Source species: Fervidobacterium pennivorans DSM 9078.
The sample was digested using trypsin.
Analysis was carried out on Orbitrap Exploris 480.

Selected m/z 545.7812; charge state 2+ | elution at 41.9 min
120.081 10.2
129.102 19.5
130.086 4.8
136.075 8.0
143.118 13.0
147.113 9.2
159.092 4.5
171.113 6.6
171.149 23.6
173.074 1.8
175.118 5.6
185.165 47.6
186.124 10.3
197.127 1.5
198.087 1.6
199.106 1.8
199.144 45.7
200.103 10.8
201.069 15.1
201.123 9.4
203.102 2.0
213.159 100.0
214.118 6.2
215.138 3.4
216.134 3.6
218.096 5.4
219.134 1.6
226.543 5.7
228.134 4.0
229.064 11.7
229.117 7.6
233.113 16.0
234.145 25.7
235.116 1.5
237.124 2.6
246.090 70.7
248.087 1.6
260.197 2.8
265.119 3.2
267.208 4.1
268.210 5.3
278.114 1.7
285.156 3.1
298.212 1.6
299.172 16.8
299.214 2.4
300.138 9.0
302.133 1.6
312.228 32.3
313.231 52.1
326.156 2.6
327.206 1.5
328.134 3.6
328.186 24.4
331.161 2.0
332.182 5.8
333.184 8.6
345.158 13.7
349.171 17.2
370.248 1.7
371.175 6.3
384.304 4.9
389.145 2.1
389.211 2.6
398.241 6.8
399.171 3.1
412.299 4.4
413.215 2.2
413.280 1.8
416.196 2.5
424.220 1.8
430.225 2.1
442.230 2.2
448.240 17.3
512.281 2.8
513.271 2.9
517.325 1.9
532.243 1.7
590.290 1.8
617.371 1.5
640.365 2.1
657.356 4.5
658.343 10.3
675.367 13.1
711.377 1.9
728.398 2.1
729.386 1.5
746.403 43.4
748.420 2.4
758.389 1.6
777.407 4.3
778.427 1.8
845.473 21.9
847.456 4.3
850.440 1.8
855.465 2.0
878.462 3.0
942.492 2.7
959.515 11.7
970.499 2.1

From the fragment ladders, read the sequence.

At charge 2+, a precursor m/z of 545.7812 gives a neutral mass of 1089.548 Da.

Series: y; read from: C-terminus; start: water plus a proton (19.018):
y1 147.113: +128.095 = K
y2 234.145: +87.032 = S
y3 349.171: +115.026 = D
y4 448.240: +99.069 = V
y6 675.367: +227.127 = a gap that could be A + R, or L/I + N, or Q + V
y7 746.403: +71.036 = A
y8 845.473: +99.070 = V
y9 959.515: +114.042 = N
Gap from the last y ion to MH+: 131.04 = M

b series | from N-terminus | start H+ (1.007):
b2 246.090: +245.083 = a gap that could be M + N
b3 345.158: +99.068 = V
b4 416.196: +71.038 = A

Result: MNVA[227.127]VDSK, incomplete where a mass is shown.

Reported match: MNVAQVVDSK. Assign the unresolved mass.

- QV: calculated 227.127, observed 227.127
The whole peptide comes to 1089.549 Da, against 1089.548 measured.

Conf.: very strong, 99%
Annotation:
129.102  y1-H2O
130.086  y1-NH3
147.113  y1
216.134  y2-H2O
218.096  a2
229.064  b2-NH3
234.145  y2
246.090  b2
285.156  int(NVA)
299.172  int(VAQ)
302.133  int(VDS)
328.134  b3-NH3
331.161  y3-H2O
345.158  b3
349.171  y3
398.241  int(VAQV)
399.171  b4-NH3
413.215  int(NVAQ)
416.196  b4
430.225  y4-H2O
442.230  int(QVVD)
448.240  y4
657.356  y6-H2O
658.343  y6-NH3
675.367  y6
728.398  y7-H2O
746.403  y7
845.473  y8
942.492  y9-NH3
959.515  y9